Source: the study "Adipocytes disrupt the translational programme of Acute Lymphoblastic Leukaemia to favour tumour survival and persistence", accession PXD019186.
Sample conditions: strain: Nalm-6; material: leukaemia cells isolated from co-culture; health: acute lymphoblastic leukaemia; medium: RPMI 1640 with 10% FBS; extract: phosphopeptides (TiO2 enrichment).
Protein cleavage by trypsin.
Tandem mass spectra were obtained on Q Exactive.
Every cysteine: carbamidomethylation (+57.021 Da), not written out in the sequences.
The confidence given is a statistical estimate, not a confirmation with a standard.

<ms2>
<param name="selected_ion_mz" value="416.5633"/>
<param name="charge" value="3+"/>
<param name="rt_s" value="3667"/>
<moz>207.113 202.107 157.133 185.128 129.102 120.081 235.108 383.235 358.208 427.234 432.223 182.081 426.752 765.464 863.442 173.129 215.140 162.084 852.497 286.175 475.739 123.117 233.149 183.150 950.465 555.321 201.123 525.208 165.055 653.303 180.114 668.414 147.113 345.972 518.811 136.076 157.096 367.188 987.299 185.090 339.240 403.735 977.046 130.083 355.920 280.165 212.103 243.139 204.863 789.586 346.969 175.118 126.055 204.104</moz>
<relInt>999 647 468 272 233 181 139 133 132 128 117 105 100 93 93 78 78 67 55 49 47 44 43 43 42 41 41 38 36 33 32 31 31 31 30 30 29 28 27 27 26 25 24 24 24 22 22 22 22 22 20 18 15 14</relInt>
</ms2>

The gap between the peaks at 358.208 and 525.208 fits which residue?
Taking the difference yields 167.000, in agreement with serine (S) with phosphorylation, residue mass 166.998.

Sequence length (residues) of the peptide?
The peptide has 11 residues.

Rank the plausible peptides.
IAISPLKS[Phospho]PNK
Confidence in the match: confident, 99%

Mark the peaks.
157.133 [a2+], 185.128 [b2+], 129.102 [y1-H2O+], 383.235 [y7-H3PO4++], 358.208 [y3+], 427.234 [y4-H3PO4+], 432.223 [y7++], 426.752 [y8-H3PO4++], 765.464 [y7-H3PO4+], 863.442 [y7+], 852.497 [y8-H3PO4+], 475.739 [y8++], 950.465 [y8+], 555.321 [y5-H3PO4+], 525.208 [y4+], 653.303 [y5+], 668.414 [y6-H3PO4+], 147.113 [y1+], 518.811 [y10-H3PO4++], 339.240 [int(PLK)]

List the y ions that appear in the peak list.
y1, y3, y4, y5, y7 and y8.